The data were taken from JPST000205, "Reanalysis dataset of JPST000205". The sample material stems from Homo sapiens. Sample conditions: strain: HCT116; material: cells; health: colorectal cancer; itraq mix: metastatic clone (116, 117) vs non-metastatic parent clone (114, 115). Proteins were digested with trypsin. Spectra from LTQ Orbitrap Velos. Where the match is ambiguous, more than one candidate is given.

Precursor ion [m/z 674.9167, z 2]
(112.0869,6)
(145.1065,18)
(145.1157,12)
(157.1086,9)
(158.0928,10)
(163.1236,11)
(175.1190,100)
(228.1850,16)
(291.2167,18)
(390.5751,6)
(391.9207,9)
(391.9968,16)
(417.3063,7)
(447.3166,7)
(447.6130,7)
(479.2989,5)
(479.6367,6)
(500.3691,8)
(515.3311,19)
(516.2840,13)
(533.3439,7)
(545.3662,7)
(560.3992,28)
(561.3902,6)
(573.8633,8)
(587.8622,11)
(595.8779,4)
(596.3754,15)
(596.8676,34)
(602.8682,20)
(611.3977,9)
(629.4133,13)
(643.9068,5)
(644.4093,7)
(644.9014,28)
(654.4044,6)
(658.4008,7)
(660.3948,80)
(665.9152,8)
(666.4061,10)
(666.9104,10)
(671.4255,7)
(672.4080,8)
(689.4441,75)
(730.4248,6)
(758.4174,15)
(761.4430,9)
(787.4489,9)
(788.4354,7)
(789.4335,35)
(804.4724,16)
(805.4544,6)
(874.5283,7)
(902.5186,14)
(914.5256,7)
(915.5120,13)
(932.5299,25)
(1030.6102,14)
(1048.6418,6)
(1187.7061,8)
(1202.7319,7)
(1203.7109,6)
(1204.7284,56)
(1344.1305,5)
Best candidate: (+144.10)-K(+144.10)QDELK(+144.10)R
Confidence: near certain
Mods: an iTRAQ 4-plex tag on the N-terminus, an iTRAQ 4-plex tag on K1 and an iTRAQ 4-plex tag on K6
Formula: C50[13C]9H105N16[15N]3O16
Cleavages seen: 6 of 6
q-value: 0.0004
Residues whose order the peaks leave open: none
Matched peaks: 112.0869 imm R-NH3, 157.1086 y1-H2O, 158.0928 y1-NH3, 175.1190 y1, 417.3063 b1, 447.3166 y2, 515.3311 int ELK(+144.10), 545.3662 b2, 560.3992 y3, 587.8622 b6(2+), 660.3948 b3, 665.9152 precursor-H2O(2+), 666.4061 precursor-NH3(2+), 666.9104 precursor-NH3(2+) iso1, 689.4441 y4, 761.4430 a4, 787.4489 y5-NH3, 789.4335 b4, 804.4724 y5, 874.5283 a5, 902.5186 b5, 914.5256 y6-H2O, 932.5299 y6